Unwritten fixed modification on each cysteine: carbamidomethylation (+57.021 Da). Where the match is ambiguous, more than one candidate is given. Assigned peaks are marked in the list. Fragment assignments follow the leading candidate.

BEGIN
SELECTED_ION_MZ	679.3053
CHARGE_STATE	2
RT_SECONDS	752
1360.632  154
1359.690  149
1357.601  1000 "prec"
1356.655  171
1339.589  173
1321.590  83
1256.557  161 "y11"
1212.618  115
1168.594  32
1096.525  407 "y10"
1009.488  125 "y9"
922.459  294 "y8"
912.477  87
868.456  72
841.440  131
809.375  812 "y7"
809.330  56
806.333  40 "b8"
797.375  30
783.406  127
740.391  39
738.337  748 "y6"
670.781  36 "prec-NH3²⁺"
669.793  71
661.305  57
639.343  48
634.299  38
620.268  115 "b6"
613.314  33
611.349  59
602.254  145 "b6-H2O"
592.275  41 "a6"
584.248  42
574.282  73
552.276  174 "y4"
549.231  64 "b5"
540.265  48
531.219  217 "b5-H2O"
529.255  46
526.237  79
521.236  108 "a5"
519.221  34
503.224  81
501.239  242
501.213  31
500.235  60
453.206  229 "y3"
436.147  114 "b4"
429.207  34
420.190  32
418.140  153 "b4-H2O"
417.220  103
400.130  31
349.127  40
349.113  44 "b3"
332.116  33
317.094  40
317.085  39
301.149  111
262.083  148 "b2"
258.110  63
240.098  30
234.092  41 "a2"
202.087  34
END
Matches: {"TCSSLAGEVYDR": 0.99}
Modified residues: only the fixed ones
Formula: C55H88N16O22S
Error: -1.4 ppm
Backbone bonds with an ion: 8 of 11
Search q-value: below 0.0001
Protein match: Glycosyl transferase family 51 (Amuc_1241, B2URI1)
Protein positions: 562-573
Measured neutral mass: 1356.596 Da

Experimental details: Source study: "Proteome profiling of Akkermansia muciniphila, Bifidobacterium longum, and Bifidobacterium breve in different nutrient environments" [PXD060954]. Sampled organism(s): Akkermansia muciniphila ATCC BAA-835. Conditions of this sample: strain: ATCC BAA-835; treatment: monoculture; medium: BHI base medium; material: cell pellet; time: 24 h. The protease here was trypsin. Spectrometer: timsTOF Pro.